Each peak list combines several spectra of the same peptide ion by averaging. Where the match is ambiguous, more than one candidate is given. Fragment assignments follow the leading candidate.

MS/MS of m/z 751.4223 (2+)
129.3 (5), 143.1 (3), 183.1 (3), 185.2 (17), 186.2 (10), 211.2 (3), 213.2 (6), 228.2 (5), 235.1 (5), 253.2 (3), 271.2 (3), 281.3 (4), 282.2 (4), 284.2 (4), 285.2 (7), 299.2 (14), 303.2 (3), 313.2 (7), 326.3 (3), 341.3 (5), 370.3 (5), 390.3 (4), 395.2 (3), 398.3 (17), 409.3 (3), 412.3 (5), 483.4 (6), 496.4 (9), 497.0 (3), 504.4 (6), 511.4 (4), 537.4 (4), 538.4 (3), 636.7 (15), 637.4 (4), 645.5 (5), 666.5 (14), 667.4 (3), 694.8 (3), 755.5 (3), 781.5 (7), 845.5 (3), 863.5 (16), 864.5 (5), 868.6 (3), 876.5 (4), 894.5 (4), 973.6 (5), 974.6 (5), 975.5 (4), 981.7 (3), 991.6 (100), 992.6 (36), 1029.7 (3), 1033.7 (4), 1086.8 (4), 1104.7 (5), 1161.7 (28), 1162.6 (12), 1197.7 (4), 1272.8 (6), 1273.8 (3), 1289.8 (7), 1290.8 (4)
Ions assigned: 185.2 (a2) | 213.2 (b2) | 285.2 (y2-H2O) | 303.2 (y2) | 341.3 (b3) | 370.3 (a4) | 390.3 (y3) | 398.3 (b4) | 483.4 (a5) | 496.4 (y8²⁺) | 511.4 (b5) | 537.4 (y4) | 645.5 (y11²⁺) | 666.5 (y5) | 667.4 (y5 iso1) | 781.5 (y6) | 876.5 (y7-H2O) | 894.5 (y7) | 973.6 (y8-H2O) | 991.6 (y8) | 992.6 (y8 iso1) | 1086.8 (y9-H2O) | 1104.7 (y9) | 1161.7 (y10) | 1162.6 (y10 iso1) | 1272.8 (y11-NH3) | 1273.8 (y11-NH3 iso1) | 1289.8 (y11) | 1290.8 (y11 iso1)
Leading candidate: IVQGLPIDEFSRK
Conf.: very high
Alternative assignments: nothing close
Modified residues: none
Molecular formula: C68H112N18O20
Calculated monoisotopic mass: 1500.8300 Da
Intensity explained: 66%
Source protein: Malate dehydrogenase, cytoplasmic (Q08062)
Protein positions: 299-311
Organism: Zea mays
Order not shown by the fragments: I1-V2, R12-K13

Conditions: Source organism: Zea mays. MS2 fragmentation method: HCD. Fragment m/z values are accurate only to about 0.5.